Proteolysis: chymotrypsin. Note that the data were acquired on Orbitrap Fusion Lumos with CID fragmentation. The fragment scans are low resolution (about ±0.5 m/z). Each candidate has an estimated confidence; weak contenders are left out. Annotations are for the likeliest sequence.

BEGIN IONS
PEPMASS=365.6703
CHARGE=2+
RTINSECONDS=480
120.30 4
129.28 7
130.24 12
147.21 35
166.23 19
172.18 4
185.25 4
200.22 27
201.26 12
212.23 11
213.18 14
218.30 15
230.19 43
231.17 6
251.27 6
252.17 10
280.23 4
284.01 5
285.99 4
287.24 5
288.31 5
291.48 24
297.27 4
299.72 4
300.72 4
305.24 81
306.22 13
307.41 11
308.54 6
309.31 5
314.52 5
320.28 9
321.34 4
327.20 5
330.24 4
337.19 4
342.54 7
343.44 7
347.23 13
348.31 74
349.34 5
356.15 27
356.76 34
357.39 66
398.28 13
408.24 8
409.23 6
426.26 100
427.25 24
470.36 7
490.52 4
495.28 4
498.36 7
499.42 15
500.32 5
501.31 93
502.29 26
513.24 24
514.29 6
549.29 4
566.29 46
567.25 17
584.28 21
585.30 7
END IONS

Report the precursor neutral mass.
Result 729.326 Da; calc: (m/z − 1.00728) × 2.

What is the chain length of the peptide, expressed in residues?
It has 7 residues.

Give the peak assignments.
ion	m/z
y1 +Q	147.21
y2 +A	218.30
y3 +S	305.24
y5 +PV	501.31
b2 +DN	230.19
b3 +P	327.20
b4 +V	426.26
b5 +S	513.24
b6 +A	584.28
y2-18	200.22
y3-18	287.24
b2-18	212.23
b2-17	213.18
b4-18	408.24
b5-18	495.28
b6-18	566.29
a4	398.28
p-18^2	356.76
b4 iso1	427.25
y5 iso1	502.29
b5 iso1	514.29
b6-18 iso1	567.25
b6 iso1	585.30

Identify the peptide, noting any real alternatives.
DNPVSAQ
Posterior probability: 0.99
Also possible: none close